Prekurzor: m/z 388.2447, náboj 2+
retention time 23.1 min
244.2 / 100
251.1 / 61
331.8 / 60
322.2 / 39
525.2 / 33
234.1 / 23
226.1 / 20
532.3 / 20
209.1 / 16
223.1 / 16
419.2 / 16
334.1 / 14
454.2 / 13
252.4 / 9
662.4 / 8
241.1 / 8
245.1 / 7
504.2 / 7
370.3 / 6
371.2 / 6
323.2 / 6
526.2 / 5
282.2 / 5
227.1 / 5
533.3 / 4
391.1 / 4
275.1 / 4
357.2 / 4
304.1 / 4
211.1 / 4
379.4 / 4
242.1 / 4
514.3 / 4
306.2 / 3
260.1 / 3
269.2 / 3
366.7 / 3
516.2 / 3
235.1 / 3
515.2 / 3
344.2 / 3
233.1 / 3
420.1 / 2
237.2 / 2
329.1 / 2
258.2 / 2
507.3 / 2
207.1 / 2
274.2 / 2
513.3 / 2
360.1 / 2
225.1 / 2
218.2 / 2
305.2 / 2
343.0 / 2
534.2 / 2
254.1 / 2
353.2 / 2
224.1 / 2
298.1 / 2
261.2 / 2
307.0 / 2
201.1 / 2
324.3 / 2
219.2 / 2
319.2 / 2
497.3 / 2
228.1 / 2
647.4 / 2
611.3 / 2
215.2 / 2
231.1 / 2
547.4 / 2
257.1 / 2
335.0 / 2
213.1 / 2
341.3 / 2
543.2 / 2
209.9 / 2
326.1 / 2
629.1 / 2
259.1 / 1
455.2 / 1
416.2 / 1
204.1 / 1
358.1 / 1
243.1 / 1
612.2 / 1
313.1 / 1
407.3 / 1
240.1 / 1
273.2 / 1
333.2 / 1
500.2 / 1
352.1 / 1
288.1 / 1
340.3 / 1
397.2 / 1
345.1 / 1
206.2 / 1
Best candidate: LHAPIPK - 0.99
Error: -0.5 ppm
Bonds covered: 5 of 6
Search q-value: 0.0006
Protein: Oxaloacetate tautomerase YisK (yisK, O06724)
Protein positions: 83-89
Interpreted peaks: y2+ at 244.2 | b2+ at 251.1 | y6++ at 331.8 | b3+ at 322.2 | y5+ at 525.2 | b2-NH3+ at 234.1 | y2-H2O+ at 226.1 | b5+ at 532.3 | a2+ at 223.1 | b4+ at 419.2 | y4+ at 454.2 | y6+ at 662.4 | y5+ 13C at 526.2 | b5+ 13C at 533.3 | y3+ at 357.2 | b3-H2O+ at 304.1 | b5-H2O+ at 514.3 | b2-H2O+ at 233.1 | b4+ 13C at 420.1 | y4+ 13C at 455.2 | y3+ 13C at 358.1

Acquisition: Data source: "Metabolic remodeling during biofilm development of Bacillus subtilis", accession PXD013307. Taxon: Bacillus subtilis subsp. subtilis NCIB 3610 = ATCC 6051 = DSM 10. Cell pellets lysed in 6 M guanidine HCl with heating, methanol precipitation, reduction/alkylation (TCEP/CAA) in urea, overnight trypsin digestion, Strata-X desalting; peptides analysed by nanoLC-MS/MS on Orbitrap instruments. Experimental condition: strain: NCIB 3610; material: pellicle biofilm cells; time: 28 h. enzyme=trypsin. Fragmentation used: HCD. MS2 resolution: low (0.5 m/z tolerance).